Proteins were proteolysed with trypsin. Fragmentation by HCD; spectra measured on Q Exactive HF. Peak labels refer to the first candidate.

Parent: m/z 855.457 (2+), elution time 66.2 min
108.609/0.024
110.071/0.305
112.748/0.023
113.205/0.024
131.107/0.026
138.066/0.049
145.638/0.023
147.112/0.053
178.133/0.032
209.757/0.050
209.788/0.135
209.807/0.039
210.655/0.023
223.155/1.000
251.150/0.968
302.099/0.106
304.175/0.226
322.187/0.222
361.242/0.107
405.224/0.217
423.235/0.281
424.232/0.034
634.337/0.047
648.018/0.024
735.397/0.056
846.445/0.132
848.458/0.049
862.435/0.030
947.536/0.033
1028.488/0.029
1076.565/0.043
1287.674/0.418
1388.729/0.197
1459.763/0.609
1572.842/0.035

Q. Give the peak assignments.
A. 147.11 is y1; 361.24 is y3; 735.40 is y7; 848.46 is y8; 947.54 is y9; 1287.67 is y12; 1388.73 is y13; 1459.76 is y14; 1572.84 is y15; 251.15 is b2; 322.19 is b3; 423.24 is b4; 634.34 is b6; 862.44 is b8; 1076.57 is b10; 304.18 is b3-H2O; 405.22 is b4-H2O; 223.16 is a2; 846.45 is p-H2O^2; 110.07 is immonium H

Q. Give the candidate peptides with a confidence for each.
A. HIATPNEVLTSGETIK (99%)

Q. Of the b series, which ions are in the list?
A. b2, b3, b4, b6, b8 and b10.

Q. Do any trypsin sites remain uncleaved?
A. No missed sites.